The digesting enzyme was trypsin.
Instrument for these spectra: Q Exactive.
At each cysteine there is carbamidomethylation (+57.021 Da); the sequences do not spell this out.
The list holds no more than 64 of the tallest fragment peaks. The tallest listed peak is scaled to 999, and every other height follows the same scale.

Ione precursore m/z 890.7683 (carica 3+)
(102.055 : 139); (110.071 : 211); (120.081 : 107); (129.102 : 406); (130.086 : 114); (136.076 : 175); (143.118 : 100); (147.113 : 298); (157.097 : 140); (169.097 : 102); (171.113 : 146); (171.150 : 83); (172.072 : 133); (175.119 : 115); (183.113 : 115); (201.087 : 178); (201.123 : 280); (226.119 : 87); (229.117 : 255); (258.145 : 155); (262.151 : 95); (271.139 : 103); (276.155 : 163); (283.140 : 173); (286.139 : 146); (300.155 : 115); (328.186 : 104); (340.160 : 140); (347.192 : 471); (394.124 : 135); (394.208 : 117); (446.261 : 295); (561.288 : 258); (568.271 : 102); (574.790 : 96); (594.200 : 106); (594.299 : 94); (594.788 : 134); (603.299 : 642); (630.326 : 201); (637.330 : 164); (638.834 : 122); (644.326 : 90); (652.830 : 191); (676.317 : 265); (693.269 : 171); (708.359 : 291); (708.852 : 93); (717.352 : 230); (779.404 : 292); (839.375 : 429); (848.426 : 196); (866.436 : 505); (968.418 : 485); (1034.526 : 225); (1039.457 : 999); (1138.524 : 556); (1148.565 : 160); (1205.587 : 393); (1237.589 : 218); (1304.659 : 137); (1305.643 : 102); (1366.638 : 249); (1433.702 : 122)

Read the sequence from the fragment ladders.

The neutral mass of the precursor (m/z 890.7683, 3+) is 2669.283 Da.

Beginning at water plus a proton (19.018), read the y ions from the C-terminus:
y1 147.113: +128.095 = K
y2 276.155: +129.042 = E
y3 347.192: +71.037 = A
y4 446.261: +99.069 = V
y5 561.288: +115.027 = D
y6 676.317: +115.029 = D
y7 839.375: +163.058 = Y
y8 968.418: +129.043 = E
y9 1039.457: +71.039 = A
y10 1138.524: +99.067 = V
y11 1237.589: +99.065 = V
y12 1366.638: +129.049 = E
Taking the last y ion from MH+ leaves 1303.65 = a gap of unknown composition

b ladder, starting at 1.007 for a proton, read from the N-terminus:
b2 201.123: +200.116 = a gap (could be L/I + S, or T + V, in either order)
b? 637.330: +436.207 = a gap of unknown composition
b? 779.404: +142.074 = a mass that would fit A + A
b? 866.436: +87.032 = S
b? 1034.526: +168.090 = a gap (could be A + P, in either order)
b? 1148.565: +114.039 = N
b? 1205.587: +57.022 = G
b? 1304.659: +99.072 = V
b? 1433.702: +129.043 = E

Sequence with mass gaps: [gap 200.116][gap 436.207][gap 142.074]S[gap 168.090]NGVEVVAEYDDVAEK.

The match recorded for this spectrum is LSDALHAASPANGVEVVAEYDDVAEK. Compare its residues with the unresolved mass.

200.116: LS, 200.116 by calculation
436.207: DALH, 436.207 by calculation
142.074: AA, 142.074 by calculation
168.090: PA, 168.090 by calculation
Total: 2669.282 Da calculated, 2669.283 Da from the precursor.

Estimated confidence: 0.99
What each peak is: 147.113 y1 | 276.155 y2 | 347.192 y3 | 446.261 y4 | 561.288 y5 | 676.317 y6 | 839.375 y7 | 968.418 y8 | 1039.457 y9 | 1138.524 y10 | 1237.589 y11 | 1366.638 y12 | 201.123 b2 | 637.330 b6 | 779.404 b8 | 866.436 b9 | 1034.526 b11 | 1148.565 b12 | 574.790 b12++ | 1205.587 b13 | 603.299 b13++ | 1304.659 b14 | 652.830 b14++ | 1433.702 b15 | 717.352 b15++ | 129.102 y1-H2O | 130.086 y1-NH3 | 258.145 y2-H2O | 183.113 b2-H2O | 848.426 b9-H2O | 594.299 b13-H2O++ | 594.788 b13-NH3++ | 644.326 b14-NH3++ | 143.118 internal-VA-CO | 157.097 internal-GV | 169.097 internal-PA | 171.113 internal-VA | 172.072 internal-NG | 201.087 internal-AE | 229.117 internal-VE | 271.139 internal-NGV | 283.140 internal-PAN | 286.139 internal-GVE | 300.155 internal-DAL | 328.186 internal-VEV | 340.160 internal-PANG | 394.124 internal-YDD | 568.271 internal-PANGVE | 102.055 imm. E | 110.071 imm. H | 136.076 imm. Y